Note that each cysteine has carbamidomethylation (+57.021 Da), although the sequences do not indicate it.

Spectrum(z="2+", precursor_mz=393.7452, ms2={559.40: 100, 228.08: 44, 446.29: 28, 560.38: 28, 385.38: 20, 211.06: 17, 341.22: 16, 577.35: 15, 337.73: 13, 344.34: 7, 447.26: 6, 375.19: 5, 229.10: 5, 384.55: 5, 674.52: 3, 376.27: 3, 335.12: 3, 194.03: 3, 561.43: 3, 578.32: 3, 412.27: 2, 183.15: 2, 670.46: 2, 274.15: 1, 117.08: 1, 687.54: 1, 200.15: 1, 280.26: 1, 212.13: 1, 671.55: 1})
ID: VQIATVR
Conf.: 0.50
Could also be: VQLATVR, 0.50
Mass alone cannot separate the I and L versions.
Measured neutral mass: 785.476 Da
Fragment matches (top candidate): 200.15 -> a2 | 211.06 -> b2-NH3 | 228.08 -> b2 | 274.15 -> y2 | 341.22 -> b3 | 344.34 -> y6 2+ | 375.19 -> y3 | 412.27 -> b4 | 446.29 -> y4 | 447.26 -> y4 isotope | 559.40 -> y5 | 560.38 -> y5 isotope

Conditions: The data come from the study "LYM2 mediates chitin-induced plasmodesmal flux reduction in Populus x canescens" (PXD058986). The sample was taken from Populus tremula x Populus alba. Sample details: strain: INRA 717-1B4; material: leaf; extract: chitin bead affinity pull-down, SDS-PAGE gel slice in-gel tryptic digest. Digestion protease: trypsin. Acquisition instrument: LTQ Orbitrap Velos. Low-resolution MS/MS; allow 0.5 m/z on fragment masses.